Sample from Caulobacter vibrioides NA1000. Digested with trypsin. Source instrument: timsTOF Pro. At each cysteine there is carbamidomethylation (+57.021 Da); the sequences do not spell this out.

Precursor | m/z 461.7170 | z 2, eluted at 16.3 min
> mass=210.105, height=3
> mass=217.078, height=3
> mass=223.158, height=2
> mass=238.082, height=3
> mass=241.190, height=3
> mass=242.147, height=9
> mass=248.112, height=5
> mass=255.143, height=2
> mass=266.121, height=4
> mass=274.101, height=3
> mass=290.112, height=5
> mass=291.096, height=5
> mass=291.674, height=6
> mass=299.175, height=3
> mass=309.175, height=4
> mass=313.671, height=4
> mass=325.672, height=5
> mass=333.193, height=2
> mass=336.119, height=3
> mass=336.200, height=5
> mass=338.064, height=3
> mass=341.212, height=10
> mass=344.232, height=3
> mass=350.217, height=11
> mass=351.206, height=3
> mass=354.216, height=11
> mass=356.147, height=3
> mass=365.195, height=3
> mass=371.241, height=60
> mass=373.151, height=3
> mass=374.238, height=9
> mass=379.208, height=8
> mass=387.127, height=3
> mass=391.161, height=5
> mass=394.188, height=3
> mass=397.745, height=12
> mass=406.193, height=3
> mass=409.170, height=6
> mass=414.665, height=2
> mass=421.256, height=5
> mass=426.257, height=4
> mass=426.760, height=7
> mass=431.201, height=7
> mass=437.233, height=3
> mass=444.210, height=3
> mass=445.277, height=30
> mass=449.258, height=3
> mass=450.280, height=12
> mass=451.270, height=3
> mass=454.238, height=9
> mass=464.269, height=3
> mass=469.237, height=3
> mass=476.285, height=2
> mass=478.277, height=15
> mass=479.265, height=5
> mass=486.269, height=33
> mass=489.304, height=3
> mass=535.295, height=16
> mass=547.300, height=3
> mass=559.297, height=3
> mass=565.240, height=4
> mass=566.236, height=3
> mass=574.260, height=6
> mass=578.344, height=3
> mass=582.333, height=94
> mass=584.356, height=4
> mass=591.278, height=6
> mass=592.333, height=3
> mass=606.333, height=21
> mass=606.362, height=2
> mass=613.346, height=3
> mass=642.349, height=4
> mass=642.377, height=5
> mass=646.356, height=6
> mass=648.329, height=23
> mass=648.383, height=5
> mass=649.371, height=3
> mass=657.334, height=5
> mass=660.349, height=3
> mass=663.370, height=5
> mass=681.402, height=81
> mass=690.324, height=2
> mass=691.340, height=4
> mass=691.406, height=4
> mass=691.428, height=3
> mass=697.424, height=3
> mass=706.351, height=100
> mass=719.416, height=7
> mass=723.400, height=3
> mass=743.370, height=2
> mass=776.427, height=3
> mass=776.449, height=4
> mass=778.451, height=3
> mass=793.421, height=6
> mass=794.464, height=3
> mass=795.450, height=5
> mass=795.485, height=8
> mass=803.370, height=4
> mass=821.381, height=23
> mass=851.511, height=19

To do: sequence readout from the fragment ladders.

The precursor ion (m/z 461.7170, charge 2+) has a neutral mass of 921.419 Da.

The y series is read from the C-terminus and starts from water plus a proton (19.018):
y 371.241: +352.223 = a gap, not read here
y 486.269: +115.028 = D
y 706.351: +220.082 = perhaps G + Y (order unknown)
y 821.381: +115.030 = D
Spacing between the final y ion and MH+: 101.05 = T

b ladder, starting at 1.007 for a proton, read from the N-terminus:
b2 217.078: +216.071 = perhaps D + T, or E + S (order unknown)
b3 274.101: +57.023 = G

Joining the ladders at b 274.101 and y 486.269: 163.06 = Y

Partial sequence: TDGYD[gap 352.223].

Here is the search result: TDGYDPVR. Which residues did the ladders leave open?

Gap 352.223 -> PVR (352.222)
Peptide mass: 921.419 Da (calculated).

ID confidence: near certain, 98%
Explained peaks: 217.078 -> b(2), 274.101 -> b(3), 336.119 -> internal-DGY, 354.216 -> y(3)-NH3, 371.241 -> y(3), 469.237 -> y(4)-NH3, 486.269 -> y(4), 706.351 -> y(6), 803.370 -> y(7)-H2O, 821.381 -> y(7)
Probably mixed in: AGIVHAGIGK (2+), giving 374.238 -> y(4), 445.277 -> y(5), 478.277 -> b(5), 582.333 -> y(6), 606.333 -> b(7), 681.402 -> y(7), 719.416 -> b(8), 851.511 -> y(9)